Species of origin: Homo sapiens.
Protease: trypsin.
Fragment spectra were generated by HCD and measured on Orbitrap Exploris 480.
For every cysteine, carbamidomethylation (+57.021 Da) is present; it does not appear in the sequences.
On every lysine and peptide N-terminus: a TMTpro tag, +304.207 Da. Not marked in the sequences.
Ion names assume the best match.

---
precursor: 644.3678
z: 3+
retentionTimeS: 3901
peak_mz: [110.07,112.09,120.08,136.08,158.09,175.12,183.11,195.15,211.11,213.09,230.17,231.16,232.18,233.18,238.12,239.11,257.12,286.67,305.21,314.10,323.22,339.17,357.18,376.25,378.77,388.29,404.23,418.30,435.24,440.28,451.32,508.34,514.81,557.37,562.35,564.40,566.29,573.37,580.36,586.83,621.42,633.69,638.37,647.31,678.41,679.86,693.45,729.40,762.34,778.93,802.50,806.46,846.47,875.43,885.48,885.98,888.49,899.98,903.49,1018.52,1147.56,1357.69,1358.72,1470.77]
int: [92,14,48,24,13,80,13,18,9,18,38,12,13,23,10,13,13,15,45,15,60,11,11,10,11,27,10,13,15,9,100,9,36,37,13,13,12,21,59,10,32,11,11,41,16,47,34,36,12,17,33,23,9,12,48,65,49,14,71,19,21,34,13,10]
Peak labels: y1 +R at 175.12; y5 at 573.37; y8 +SGE at 846.47; y9 +G at 903.49; y10 +D at 1018.52; y11 +E at 1147.56; y13 +PI at 1357.69; y14 +I at 1470.77; b1++ +R at 231.16; b6++ at 514.81; b8++ +GS at 586.83; b10 +GE at 1358.72; b10++ at 679.86; b11++ +V at 729.40; b12++ +V at 778.93; y1-NH3 at 158.09; y9-H2O at 885.48; b2-NH3 at 557.37; p-H2O+++ at 638.37; imm R-NH3 at 112.09; tag ion at 305.21
Top hit: RIPIEDGSGEVVLSR
Posterior probability: 0.99
Runners-up: none close
PTMs: only the fixed ones
Backbone bonds with an ion: 11 of 14
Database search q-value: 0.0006
From protein: Complement C3 (C3, P01024)
Location: 290-304
Stretches of unproven order: P3-I4, G9-E10, L13-S14